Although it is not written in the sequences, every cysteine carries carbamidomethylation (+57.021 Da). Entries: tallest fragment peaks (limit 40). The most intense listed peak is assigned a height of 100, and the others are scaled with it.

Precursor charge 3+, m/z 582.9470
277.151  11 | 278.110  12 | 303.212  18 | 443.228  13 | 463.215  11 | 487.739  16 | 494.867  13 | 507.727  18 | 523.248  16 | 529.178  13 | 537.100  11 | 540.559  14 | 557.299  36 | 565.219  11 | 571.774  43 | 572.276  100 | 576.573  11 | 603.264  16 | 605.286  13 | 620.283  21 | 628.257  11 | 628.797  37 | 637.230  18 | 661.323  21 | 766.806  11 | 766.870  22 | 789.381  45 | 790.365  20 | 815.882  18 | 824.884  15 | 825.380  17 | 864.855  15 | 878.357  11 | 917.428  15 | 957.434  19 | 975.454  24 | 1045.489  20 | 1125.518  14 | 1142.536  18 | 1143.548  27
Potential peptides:
1. VDLYNPAGQQDQDRK | 99%
Modified residues: none
Matched intensity: 47%
Backbone bonds with an ion: 9 of 14
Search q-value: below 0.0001
Fragment annotation:
mz,ion
277.151,int. LY
278.110,int. YN
303.212,y2
487.739,y8 2+
523.248,y9 2+
571.774,y10 2+
605.286,b5
620.283,y11-NH3 2+
628.797,y11 2+
661.323,y5
766.870,y13 2+
789.381,y6
815.882,y14-NH3 2+
917.428,y7
957.434,y8-NH3
1045.489,y9
1125.518,y10-NH3
1142.536,y10

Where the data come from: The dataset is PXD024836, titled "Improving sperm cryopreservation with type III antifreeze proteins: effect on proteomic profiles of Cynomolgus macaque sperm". Sample conditions: organism: Macaca fascicularis; material: sperm. Digested with trypsin. Note that the instrument was timsTOF Pro.